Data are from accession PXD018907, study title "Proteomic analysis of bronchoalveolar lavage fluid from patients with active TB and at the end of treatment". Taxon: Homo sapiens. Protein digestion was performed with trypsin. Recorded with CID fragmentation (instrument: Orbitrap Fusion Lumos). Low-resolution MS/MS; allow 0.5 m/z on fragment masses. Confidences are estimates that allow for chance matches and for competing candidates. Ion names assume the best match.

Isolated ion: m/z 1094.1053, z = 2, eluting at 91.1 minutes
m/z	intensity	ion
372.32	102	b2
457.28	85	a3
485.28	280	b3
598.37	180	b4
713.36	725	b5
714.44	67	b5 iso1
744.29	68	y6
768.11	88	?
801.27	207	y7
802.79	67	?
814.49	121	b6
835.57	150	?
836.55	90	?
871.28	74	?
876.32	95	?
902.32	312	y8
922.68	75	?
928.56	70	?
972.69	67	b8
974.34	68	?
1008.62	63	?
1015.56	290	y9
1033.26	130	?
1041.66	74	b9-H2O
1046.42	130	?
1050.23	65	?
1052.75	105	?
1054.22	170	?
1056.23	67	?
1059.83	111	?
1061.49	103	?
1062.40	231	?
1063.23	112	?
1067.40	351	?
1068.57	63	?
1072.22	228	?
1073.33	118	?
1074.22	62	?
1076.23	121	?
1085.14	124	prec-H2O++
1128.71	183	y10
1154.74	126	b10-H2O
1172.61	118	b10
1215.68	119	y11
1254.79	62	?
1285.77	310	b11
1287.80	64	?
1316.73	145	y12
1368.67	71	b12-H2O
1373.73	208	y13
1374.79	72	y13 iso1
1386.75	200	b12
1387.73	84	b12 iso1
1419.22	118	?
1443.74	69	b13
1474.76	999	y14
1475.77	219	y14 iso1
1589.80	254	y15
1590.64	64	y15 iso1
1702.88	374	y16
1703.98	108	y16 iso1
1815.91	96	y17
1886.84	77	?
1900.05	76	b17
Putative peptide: (tmt)-AAILDTGTSLITGPTEEIR - 0.99
PTMs: a TMT 6/10/11-plex tag on the N-terminus
Calculated mass: 2186.1997 Da
Error: -1.7 ppm
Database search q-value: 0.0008
Protein: Napsin-A (NAPSA, O96009)
Protein positions: 279-297
Species: Homo sapiens
Observed mass: 2186.196 Da
Specificity: one end was not made by the enzyme